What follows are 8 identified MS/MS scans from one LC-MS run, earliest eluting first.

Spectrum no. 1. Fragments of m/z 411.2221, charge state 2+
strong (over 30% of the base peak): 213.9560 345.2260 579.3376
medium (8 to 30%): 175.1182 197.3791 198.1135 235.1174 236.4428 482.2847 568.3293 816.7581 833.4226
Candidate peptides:
- AGNPHVAR (prob. 99%)
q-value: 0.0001
Peaks accounted for:
175.1182,y1 +R
345.2260,y3 +VA
482.2847,y4 +H
579.3376,y5 +P
235.1174,internal PH

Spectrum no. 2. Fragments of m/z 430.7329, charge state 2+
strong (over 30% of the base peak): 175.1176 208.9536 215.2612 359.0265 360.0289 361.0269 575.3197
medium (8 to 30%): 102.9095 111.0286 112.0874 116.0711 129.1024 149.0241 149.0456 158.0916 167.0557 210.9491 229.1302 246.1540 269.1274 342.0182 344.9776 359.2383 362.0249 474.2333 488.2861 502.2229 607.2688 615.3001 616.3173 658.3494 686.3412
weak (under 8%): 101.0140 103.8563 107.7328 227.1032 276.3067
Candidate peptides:
- ERSELAR (prob. 99%)
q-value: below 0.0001
Peaks accounted for:
175.1176,y1 +R
246.1540,y2 +A
359.2383,y3 +L
502.2229,b4
615.3001,b5 +L
686.3412,b6 +A
158.0916,y1-NH3
229.1302,y2-NH3
658.3494,a6
112.0874,imm R-NH3

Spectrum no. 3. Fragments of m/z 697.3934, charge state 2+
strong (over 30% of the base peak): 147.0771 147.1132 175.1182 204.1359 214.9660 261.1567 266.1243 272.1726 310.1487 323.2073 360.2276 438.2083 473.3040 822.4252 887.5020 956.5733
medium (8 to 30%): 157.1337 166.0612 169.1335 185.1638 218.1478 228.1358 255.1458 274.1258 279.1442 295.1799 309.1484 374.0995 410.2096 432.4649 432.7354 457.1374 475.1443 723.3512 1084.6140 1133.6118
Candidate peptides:
- ATHQVDAVVLVGGK (prob. 99%)
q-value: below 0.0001
Peaks accounted for:
147.1132,y1 +K
204.1359,y2 +G
261.1567,y3 +G
360.2276,y4 +V
473.3040,y5 +L
956.5733,y10
310.1487,b3 +ATH
438.2083,b4 +Q
723.3512,b7 +VDA
822.4252,b8 +V
1133.6118,b11 +VLV

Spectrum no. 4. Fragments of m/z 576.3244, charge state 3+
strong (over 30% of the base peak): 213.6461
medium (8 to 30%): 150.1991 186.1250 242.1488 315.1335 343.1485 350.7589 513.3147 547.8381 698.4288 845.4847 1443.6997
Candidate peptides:
- LQNVADAGIFGKPQLR (prob. 90%)
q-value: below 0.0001
Peaks accounted for:
513.3147,y4
698.4288,y6 +GK
845.4847,y7 +F
242.1488,b2 +LQ

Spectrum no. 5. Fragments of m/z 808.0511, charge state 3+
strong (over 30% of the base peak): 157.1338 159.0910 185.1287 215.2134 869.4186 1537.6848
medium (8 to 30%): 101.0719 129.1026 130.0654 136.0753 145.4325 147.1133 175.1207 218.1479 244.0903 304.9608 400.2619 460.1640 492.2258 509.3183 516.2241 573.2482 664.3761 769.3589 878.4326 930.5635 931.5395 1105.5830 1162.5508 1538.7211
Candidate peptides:
- AIDTDQIQPYDGHVTLYMADR (prob. 90%)
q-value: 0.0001
Peaks accounted for:
175.1207,y1 +R
492.2258,y4 +MAD
869.4186,y7 +TLY
1162.5508,y10 +GHV
1537.6848,y13 +PYD
769.3589,y13(2+)
185.1287,b2 +AI
516.2241,b5 +DTD
157.1338,a2
460.1640,internal DTDQ
101.0719,imm Q
136.0753,imm Y

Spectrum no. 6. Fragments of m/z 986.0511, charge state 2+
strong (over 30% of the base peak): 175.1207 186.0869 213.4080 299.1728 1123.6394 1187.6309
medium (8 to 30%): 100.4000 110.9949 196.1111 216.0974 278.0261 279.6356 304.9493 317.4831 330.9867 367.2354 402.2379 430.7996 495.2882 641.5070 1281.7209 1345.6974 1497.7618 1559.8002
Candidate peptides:
- ANLLTLSAPEM[Oxidation]TVLVGGLR (prob. 90%)
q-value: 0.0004
Peaks accounted for:
175.1207,y1 +R
1187.6309,y11
1345.6974,y13 +SA
186.0869,b2 +AN
299.1728,b3 +L
1123.6394,y11-CH4SO
1281.7209,y13-CH4SO
495.2882,b5-H2O

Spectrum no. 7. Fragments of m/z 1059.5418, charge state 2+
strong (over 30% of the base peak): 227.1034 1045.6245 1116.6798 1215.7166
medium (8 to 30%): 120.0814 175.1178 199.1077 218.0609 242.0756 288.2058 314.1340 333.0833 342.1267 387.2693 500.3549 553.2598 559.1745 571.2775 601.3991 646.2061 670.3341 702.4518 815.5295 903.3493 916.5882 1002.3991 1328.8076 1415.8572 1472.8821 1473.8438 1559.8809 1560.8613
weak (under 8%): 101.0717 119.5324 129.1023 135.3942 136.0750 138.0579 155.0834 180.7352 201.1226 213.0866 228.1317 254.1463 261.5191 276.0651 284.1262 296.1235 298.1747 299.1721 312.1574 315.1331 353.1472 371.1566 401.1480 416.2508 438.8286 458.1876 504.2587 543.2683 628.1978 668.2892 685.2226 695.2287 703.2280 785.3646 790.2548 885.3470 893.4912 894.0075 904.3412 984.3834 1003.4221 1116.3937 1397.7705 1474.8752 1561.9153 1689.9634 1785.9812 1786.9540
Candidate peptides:
- GC[Carbamidomethyl]DPESGSLVAETLTTLVLR (prob. 99%)
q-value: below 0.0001
Peaks accounted for:
175.1178,y1 +R
288.2058,y2 +L
387.2693,y3 +V
500.3549,y4 +L
601.3991,y5 +T
702.4518,y6 +T
815.5295,y7 +L
916.5882,y8 +T
1045.6245,y9 +E
1116.6798,y10 +A
1215.7166,y11 +V
1328.8076,y12 +L
1415.8572,y13 +S
1472.8821,y14 +G
1559.8809,y15 +S
1785.9812,y17 +PE
893.4912,y17(2+)
218.0609,b2 +GC[Carbamidomethyl]
333.0833,b3 +D
559.1745,b5 +PE
646.2061,b6 +S
703.2280,b7 +G
790.2548,b8 +S
903.3493,b9 +L
1002.3991,b10 +V
628.1978,b6-H2O
685.2226,b7-H2O
885.3470,b9-H2O
199.1077,internal PE-CO
201.1226,internal SL
213.0866,internal DP
227.1034,internal PE
276.0651,internal C[Carbamidomethyl]D
296.1235,internal PES-H2O
314.1340,internal PES
342.1267,internal DPE
371.1566,internal PESG
458.1876,internal PESGS

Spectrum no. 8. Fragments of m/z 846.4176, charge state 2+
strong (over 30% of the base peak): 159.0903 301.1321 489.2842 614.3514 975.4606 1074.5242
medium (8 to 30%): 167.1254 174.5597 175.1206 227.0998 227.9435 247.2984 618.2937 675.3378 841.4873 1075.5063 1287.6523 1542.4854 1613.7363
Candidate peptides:
- AFWNVVNWADVQSR (prob. 90%)
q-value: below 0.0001
Peaks accounted for:
175.1206,y1 +R
489.2842,y4 +VQS
675.3378,y6 +AD
975.4606,y8 +NW
1074.5242,y9 +V
1287.6523,y11 +NV
618.2937,b5
159.0903,imm W

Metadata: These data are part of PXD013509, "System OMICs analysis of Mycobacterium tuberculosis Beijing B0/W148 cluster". The sample is from Mycobacterium tuberculosis. Sample conditions: material: cells; medium: Middlebrook 7H9 with OADC; extract: whole-cell lysate, in-gel trypsin digest. The digesting enzyme was trypsin. The measurements were made on Q Exactive.